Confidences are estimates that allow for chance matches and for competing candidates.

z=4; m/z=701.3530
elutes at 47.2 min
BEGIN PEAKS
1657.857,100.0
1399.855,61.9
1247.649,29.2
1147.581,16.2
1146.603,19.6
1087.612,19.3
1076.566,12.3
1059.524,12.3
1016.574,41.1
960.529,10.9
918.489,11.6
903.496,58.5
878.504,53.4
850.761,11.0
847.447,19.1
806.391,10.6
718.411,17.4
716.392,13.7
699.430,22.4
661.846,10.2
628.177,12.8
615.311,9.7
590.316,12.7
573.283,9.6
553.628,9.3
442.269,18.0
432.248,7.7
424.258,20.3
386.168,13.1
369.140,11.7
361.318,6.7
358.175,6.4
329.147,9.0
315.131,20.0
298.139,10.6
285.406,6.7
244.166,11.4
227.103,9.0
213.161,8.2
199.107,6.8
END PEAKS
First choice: AAADAGKTEDKSPEAITADLEKASLGDK (90%)
Modified residues: none | Molecular formula: C117H196N32O47 | Precursor error: -3.6 ppm | Explained intensity: 40% | Backbone bonds with an ion: 10 of 27 | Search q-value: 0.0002 | Taxon: Candida albicans | Measured neutral mass: 2801.383 Da
Interpreted peaks: 298.14 -> int. PEA; 315.13 -> int. ADAG; 329.15 -> b4; 432.25 -> y4; 442.27 -> int. LEKA; 573.28 -> b12(2+); 590.32 -> y6; 615.31 -> y12-H2O(2+); 716.39 -> y14(2+); 718.41 -> y7; 847.45 -> y8; 960.53 -> y9; 1146.60 -> y11; 1247.65 -> y12; 1657.86 -> y16

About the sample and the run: The material is from Candida albicans. The protein sample was treated with trypsin for digestion. Mass spectrometer used: Q Exactive.